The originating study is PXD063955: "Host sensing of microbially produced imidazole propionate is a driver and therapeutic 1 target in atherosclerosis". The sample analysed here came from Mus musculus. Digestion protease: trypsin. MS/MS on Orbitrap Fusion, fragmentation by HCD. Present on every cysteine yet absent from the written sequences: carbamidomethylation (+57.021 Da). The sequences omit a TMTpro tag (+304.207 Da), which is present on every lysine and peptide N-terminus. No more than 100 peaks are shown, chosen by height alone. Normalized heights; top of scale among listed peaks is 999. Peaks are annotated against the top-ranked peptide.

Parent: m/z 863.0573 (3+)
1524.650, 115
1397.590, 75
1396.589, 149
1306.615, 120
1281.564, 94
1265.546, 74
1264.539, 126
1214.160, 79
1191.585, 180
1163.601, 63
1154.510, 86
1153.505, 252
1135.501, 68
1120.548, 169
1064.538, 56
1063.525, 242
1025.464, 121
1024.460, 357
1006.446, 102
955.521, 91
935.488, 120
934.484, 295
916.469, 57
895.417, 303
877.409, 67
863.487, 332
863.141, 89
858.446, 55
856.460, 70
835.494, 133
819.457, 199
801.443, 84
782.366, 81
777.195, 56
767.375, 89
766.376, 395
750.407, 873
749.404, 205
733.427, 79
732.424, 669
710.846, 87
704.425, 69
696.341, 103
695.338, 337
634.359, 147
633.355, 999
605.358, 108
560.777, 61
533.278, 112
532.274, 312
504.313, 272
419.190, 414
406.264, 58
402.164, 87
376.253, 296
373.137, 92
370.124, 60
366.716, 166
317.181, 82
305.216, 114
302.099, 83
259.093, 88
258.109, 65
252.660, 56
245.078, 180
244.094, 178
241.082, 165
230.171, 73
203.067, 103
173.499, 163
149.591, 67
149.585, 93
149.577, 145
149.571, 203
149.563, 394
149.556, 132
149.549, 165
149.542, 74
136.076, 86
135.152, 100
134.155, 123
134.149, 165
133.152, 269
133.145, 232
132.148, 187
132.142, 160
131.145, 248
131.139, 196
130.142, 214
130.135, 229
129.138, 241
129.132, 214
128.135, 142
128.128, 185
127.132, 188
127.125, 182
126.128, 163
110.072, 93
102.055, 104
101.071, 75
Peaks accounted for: 419.190 is y3, 532.274 is y4, 695.338 is y5, 766.376 is y6, 895.417 is y7, 1024.460 is y8, 1153.505 is y9, 1281.564 is y10, 1396.589 is y11, 1524.650 is y13, 376.253 is b1, 504.313 is b2, 633.355 is b3, 732.424 is b4, 819.457 is b5, 934.484 is b6, 1063.525 is b7, 1120.548 is b8, 1191.585 is b9, 1306.615 is b10, 245.078 is y2-H2O, 402.164 is y3-NH3, 877.409 is y7-H2O, 1006.446 is y8-H2O, 1135.501 is y9-H2O, 1264.539 is y10-NH3, 801.443 is b5-H2O, 916.469 is b6-H2O, 605.358 is a3, 704.425 is a4, 203.067 is internal SD, 241.082 is internal EE-H2O, 244.094 is internal DQ, 258.109 is internal QE, 259.093 is internal EE, 302.099 is internal DEG, 373.137 is internal DQE, 101.071 is imm. Q, 102.055 is imm. E, 136.076 is imm. Y, 305.216 is intact tag, 126.128 is tag reporter, 127.125 is tag reporter, 127.132 is tag reporter, 128.128 is tag reporter, 128.135 is tag reporter, 129.132 is tag reporter, 129.138 is tag reporter, 130.135 is tag reporter, 130.142 is tag reporter, 131.139 is tag reporter, 131.145 is tag reporter, 132.142 is tag reporter, 132.148 is tag reporter, 133.145 is tag reporter, 133.152 is tag reporter, 134.149 is tag reporter, 134.155 is tag reporter, 135.152 is tag reporter, 533.278 is y4 M+1, 634.359 is b3 M+1, 696.341 is y5 M+1, 733.427 is b4 M+1, 767.375 is y6 M+1, 935.488 is b6 M+1, 1025.464 is y8 M+1, 1064.538 is b7 M+1, 1154.510 is y9 M+1, 1265.546 is y10-NH3 M+1, 1397.590 is y11 M+1
Suggested sequence: AQEVSDEGADQEEEAYLRED
ID confidence: confident, 99%
Not ruled out: n/a
Mods: only the fixed ones | Formula: C100[13C]7H164N26[15N]2O46 | Precursor mass error: -1.1 ppm | Matched intensity: 75% | Source protein: Diablo IAP-binding mitochondrial protein (Diablo, Q9JIQ3) | Position in protein: 218-237 | Protein's organism: Mus musculus | Order not shown by the fragments: R18-D20